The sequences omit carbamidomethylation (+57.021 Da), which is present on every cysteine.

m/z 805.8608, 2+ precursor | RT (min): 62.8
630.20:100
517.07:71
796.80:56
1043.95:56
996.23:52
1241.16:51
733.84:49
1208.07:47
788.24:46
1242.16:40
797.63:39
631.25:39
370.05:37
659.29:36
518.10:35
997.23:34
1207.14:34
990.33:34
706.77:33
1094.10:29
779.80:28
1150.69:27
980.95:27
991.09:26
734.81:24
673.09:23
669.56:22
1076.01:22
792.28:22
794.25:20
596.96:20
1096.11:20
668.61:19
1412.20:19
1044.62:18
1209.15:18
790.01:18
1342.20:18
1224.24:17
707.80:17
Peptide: GSMQGCCSILFTLH
Match confidence: secure
Chemical formula: C67H107N19O21S3 | Theoretical neutral mass: 1609.7051 Da | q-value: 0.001 | Measured neutral mass: 1609.707 Da | Termini: one end was not made by the enzyme | Order taken from the database: G1-S2, G5-C6, C7-I9, L13-H14
Marked peaks:
| m/z | ion |
|---|---|
| 370.05 | y3 |
| 517.07 | y4 |
| 630.20 | y5 |
| 631.25 | y5 isotope |
| 668.61 | y11 2+ |
| 733.84 | y12 2+ |
| 796.80 | p-H2O 2+ |
| 980.95 | b9 |
| 990.33 | y8 |
| 1094.10 | b10 |
| 1207.14 | y10 |
| 1224.24 | b11-NH3 |
| 1241.16 | b11 |
| 1242.16 | b11 isotope |
| 1342.20 | b12 |

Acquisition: The peptides come from proteins digested with trypsin. Fragmented by CID. The fragment scans are low resolution (about ±0.5 m/z).